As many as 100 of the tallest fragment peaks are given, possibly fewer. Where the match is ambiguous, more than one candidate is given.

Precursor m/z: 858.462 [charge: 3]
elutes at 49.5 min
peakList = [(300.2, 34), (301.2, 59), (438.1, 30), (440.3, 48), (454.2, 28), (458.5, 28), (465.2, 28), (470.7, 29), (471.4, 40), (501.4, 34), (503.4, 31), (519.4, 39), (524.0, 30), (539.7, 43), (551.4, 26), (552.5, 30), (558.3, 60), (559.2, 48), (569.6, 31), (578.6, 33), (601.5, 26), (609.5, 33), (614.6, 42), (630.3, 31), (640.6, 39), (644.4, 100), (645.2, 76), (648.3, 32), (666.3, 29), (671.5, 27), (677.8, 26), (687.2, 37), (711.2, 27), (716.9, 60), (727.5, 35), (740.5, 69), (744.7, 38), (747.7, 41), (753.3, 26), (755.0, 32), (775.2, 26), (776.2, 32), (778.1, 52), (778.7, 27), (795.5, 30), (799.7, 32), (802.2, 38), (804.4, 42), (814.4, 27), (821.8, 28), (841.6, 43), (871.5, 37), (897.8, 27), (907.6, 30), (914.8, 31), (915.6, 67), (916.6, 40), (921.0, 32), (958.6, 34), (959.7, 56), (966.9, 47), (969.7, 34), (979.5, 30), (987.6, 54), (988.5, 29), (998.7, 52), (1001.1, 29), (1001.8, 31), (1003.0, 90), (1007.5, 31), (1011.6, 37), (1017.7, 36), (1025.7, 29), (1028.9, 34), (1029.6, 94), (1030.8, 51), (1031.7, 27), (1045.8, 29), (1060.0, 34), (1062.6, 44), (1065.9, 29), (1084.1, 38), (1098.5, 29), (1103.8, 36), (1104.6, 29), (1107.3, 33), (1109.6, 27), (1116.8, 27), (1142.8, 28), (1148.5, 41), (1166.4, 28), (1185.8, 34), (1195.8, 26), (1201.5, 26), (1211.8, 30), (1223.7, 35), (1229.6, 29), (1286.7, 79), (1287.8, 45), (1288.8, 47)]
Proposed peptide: KGSEVILSSGAIGSPQM[Oxidation]LMLSGIGPK
Chance of being right: 95%
Other possibilities: none
PTMs: oxidation on M17; Elemental formula: C111H193N29O36S2; Share of listed intensity explained: 19%; Cleavages seen: 12 of 25; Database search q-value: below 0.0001; Measured neutral mass: 2572.364 Da; Order taken from the database: K1-V5, S9-G10, I12-S14, P15-Q16, L18-M19, G22-I23, G24-K26
Fragment annotation: y3 (301.2), y5 (471.4), y6 (558.3), y7 (671.5), y9 (915.6), y9^2 (458.5), y10 (1062.6), b5 (501.4), b7 (727.5), b8 (814.4), b10 (958.6), b11 (1029.6), b14 (1286.7), y5-17 (454.2), y9 M+1 (916.6), b11 M+1 (1030.8)

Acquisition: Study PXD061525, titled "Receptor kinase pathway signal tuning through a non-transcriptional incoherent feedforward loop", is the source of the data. The sample was taken from Arabidopsis thaliana. Sample conditions: treatment: CLE45 peptide; material: roots; dose: 20 nM; time: 3 h treatment; extract: anti-GFP immunoprecipitate, gel lane 15-250 kDa. Enzyme: trypsin. For these measurements the instrument was Orbitrap Fusion. The fragment scans are low resolution (about ±0.5 m/z).